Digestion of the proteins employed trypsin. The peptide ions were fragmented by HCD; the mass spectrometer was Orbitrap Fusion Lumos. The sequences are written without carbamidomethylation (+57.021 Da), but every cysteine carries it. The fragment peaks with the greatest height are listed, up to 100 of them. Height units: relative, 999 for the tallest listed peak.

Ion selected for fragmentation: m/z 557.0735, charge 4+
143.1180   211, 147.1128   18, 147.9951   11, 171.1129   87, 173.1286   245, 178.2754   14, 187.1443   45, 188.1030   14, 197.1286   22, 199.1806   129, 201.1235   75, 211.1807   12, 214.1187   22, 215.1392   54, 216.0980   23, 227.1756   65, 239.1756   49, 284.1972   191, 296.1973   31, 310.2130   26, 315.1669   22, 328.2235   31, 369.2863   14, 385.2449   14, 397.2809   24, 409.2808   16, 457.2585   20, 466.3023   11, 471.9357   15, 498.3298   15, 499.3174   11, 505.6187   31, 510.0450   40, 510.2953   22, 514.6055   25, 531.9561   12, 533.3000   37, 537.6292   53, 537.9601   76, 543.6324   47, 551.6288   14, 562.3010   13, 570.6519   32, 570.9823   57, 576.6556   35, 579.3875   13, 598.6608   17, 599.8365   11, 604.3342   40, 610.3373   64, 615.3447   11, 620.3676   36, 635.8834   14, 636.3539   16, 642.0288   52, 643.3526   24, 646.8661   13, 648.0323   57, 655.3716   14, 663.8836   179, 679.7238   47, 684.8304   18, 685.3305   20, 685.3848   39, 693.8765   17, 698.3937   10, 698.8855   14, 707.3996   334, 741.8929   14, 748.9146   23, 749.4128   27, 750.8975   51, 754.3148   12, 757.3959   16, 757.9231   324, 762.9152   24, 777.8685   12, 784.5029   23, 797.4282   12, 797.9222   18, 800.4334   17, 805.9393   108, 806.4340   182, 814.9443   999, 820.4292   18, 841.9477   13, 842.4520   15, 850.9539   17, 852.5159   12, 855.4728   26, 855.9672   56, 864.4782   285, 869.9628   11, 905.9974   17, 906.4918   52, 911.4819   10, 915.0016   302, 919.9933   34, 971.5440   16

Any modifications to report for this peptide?
No, there is none to report.

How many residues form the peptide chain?
21 amino acid residues.

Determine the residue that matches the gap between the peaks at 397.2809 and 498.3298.
The spacing comes out at 101.0489. That corresponds to threonine (T), residue mass 101.0477.

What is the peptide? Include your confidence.
GLLLTVNTSSQNGRPGRTLIK
Conf.: confident, 99%
Alternatives: none close

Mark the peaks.
y1 (147.1128), y3++ (187.1443), y7 (784.5029), y9++ (499.3174), y11++ (620.3676), y12++ (663.8836), y13++ (707.3996), y13+++ (471.9357), y14++ (757.9231), y14+++ (505.6187), y15++ (814.9443), y15+++ (543.6324), y16++ (864.4782), y16+++ (576.6556), y17++ (915.0016), y17+++ (610.3373), y18++ (971.5440), y18+++ (648.0323), b2 (171.1129), b3 (284.1972), b4 (397.2809), b5 (498.3298), y12-NH3++ (655.3716), y13-H2O++ (698.3937), y13-NH3++ (698.8855), y14-H2O++ (748.9146), y14-NH3++ (749.4128), y15-H2O++ (805.9393), y15-NH3++ (806.4340), y16-H2O++ (855.4728), y16-NH3++ (855.9672), y17-H2O++ (905.9974), y17-NH3++ (906.4918), b6-H2O (579.3875), a2 (143.1180), a4 (369.2863), internal TV-CO (173.1286), internal NT-CO (188.1030), internal LT-H2O (197.1286), internal LL-CO (199.1806), internal TV (201.1235), internal VN (214.1187), internal LT (215.1392), internal NT (216.0980), internal LL (227.1756), internal LLT-H2O (310.2130), internal TVN (315.1669), internal LLT (328.2235)

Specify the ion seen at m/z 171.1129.
The identity of the m/z 171.1129 peak is b2: the first 2 residues (GL), charge 1+.

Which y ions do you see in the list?
y1, y3, y7, y9, y11, y12, y13, y14, y15, y16, y17 and y18.

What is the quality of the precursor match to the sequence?
The calculated m/z equals 557.0736; accordingly, the error equals -0.1 ppm.